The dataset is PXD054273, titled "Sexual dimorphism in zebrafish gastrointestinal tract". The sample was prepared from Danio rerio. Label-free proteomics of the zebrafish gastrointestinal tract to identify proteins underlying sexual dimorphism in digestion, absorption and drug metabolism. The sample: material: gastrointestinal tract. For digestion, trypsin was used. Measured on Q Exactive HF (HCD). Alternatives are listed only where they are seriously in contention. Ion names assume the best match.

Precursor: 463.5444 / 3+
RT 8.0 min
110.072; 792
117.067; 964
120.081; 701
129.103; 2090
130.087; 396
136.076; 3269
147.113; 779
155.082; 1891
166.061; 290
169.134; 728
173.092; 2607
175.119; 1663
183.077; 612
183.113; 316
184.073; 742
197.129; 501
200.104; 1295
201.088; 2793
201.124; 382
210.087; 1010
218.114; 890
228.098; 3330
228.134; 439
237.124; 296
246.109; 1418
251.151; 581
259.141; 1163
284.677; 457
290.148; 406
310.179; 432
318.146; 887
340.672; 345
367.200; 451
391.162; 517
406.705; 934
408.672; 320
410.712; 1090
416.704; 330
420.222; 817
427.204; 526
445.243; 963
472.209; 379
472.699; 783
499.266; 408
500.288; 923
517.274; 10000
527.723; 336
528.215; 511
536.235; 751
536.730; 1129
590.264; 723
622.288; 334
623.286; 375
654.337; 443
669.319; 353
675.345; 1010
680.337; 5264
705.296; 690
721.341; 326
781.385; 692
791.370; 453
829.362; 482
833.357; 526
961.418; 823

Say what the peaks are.
136.076 imm(Y) | 201.088 b2 | 173.092 a2 | 175.119 y1 | 536.730 y8-NH3^2 | 961.418 y7 | 110.072 imm(H) | 472.699 y7-NH3^2 | 536.235 y8-H2O^2 | 590.264 y4 | 705.296 y5 | 183.077 b2-H2O | 833.357 y6 | 427.204 y3 | 290.148 y2 | 472.209 y7-H2O^2 | 408.672 y6-NH3^2

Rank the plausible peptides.
AEVQQQDYHDR (0.99)

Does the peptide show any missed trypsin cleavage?
None.

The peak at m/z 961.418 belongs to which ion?
m/z 961.418 is assigned as y7, that is, the last 7 residues (QQDYHDR), charge 1+.

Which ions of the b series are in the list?
b2.

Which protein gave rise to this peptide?
Uncharacterized protein isoform X1 (LOC564237, A0AC58J166), residues 245 to 255; number of other genes with the same peptide: 7.